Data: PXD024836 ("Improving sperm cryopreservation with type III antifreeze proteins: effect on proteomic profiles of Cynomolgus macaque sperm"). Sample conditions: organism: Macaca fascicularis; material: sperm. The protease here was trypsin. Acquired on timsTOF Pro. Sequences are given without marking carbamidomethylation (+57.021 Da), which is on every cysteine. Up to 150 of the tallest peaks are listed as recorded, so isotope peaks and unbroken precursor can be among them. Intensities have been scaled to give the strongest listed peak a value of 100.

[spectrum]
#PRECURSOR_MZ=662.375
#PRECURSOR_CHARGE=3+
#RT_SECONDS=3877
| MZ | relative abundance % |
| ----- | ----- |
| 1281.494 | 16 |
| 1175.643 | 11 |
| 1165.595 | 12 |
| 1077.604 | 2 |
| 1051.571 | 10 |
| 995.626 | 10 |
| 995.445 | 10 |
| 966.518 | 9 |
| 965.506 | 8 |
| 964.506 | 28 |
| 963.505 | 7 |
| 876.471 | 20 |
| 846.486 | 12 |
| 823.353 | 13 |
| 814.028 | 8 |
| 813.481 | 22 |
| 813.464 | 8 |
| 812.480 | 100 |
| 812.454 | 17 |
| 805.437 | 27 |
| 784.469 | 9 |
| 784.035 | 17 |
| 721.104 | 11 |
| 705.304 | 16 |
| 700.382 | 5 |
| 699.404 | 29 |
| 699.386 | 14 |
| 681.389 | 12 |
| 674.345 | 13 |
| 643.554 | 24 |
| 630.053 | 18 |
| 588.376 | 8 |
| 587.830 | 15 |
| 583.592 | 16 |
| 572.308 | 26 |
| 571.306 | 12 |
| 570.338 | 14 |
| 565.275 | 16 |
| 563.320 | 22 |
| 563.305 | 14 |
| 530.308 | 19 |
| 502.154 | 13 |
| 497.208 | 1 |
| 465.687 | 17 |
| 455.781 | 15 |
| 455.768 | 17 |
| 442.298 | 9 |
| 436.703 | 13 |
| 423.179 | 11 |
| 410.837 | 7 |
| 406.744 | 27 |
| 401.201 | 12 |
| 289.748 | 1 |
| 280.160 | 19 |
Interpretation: KLSEIQIPISAELPAFTK (90%)
Elemental formula: C92H153N21O27
Monoisotopic mass: 1984.1245 Da
Backbone bonds with an ion: 6 of 17
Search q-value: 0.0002
Residues whose order the peaks leave open: K1-Q6, P8-I9, E12-L13, P14-K18
Annotation: int. ISAE at 401.201 | b7²⁺ at 406.744 | y5 at 563.320 | b6-H2O at 681.389 | y13-NH3²⁺ at 699.386 | b6 at 699.404 | y7 at 805.437 | b7 at 812.480 | b7 M+1 at 813.481 | y8 at 876.471 | y9 at 963.505